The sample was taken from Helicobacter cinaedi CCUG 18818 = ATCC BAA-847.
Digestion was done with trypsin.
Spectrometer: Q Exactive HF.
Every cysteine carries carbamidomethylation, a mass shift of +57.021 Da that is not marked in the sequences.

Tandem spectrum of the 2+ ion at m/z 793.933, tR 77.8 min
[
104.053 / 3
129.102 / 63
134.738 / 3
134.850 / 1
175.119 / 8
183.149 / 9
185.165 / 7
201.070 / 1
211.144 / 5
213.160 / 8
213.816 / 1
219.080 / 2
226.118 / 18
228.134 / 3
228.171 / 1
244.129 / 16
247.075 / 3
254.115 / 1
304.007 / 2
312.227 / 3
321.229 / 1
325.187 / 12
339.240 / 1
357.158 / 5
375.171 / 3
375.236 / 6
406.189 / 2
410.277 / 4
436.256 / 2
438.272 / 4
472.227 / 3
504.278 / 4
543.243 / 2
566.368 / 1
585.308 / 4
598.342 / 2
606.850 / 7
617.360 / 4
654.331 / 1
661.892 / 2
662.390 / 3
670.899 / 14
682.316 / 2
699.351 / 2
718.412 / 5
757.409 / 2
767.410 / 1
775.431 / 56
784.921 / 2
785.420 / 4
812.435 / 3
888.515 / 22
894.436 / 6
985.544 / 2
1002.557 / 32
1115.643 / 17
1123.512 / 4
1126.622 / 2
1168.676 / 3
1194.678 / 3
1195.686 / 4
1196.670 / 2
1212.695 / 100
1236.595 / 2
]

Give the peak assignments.
y11 (1212.695), y7 (775.431), y9 (1002.557), y8 (888.515), y10 (1115.643), int(DK) (244.129), y12++ (670.899), int(PLN) (325.187), int(PL-CO) (183.149), y1 (175.119), y11++ (606.850), y3 (375.236), y6 (718.412), int(PL) (211.144), b3-H2O (357.158), parent-NH3++ (785.420), y5 (617.360), y11-H2O iso1 (1195.686), y4 (504.278), int(PLNI) (438.272), b5 (585.308), y12-NH3++ (662.390), y11-H2O (1194.678), b3 (375.171), int(LN) (228.134), b4 (472.227), b2 (247.075), imm M (104.053), b7 (812.435), y12-H2O++ (661.892), y11-NH3++ (598.342), parent-H2O++ (784.921), b6 (699.351), a2 (219.080), int(KPL) (339.240)

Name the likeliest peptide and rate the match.
MDKPLNIGTIETVR
Probability: 0.99